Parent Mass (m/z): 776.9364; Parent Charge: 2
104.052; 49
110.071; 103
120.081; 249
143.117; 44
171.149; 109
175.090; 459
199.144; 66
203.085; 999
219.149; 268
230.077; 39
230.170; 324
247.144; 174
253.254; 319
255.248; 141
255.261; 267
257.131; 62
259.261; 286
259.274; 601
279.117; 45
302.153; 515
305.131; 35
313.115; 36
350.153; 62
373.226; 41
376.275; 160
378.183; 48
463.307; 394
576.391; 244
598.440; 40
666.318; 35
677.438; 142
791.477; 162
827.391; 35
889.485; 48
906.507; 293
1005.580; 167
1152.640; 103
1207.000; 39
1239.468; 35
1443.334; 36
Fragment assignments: {"376.275": "y1", "463.307": "y2", "576.391": "y3", "677.438": "y4", "791.477": "y5", "906.507": "y6", "1005.580": "y7", "1152.640": "y8", "203.085": "b2", "302.153": "b3", "889.485": "y6-NH3", "175.090": "a2", "171.149": "int VV-CO", "199.144": "int VV", "219.149": "int VF-CO", "230.077": "int DN", "247.144": "int VF", "104.052": "immonium M", "120.081": "immonium F", "230.170": "cleaved tag"}
Match: MAVVFVDNTLSK[+229.1629] [very high]
Mods: a TMT 6/10/11-plex tag on K12 | Molecular formula: C67[13C]4H118N15[15N]O20S | Precursor mass error: +3.1 ppm | Intensity explained: 68% | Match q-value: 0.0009

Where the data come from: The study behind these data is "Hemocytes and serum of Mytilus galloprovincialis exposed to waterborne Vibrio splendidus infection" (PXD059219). The sample was taken from Mytilus galloprovincialis. Proteolytic enzyme: trypsin. Data acquired on LTQ Orbitrap Elite.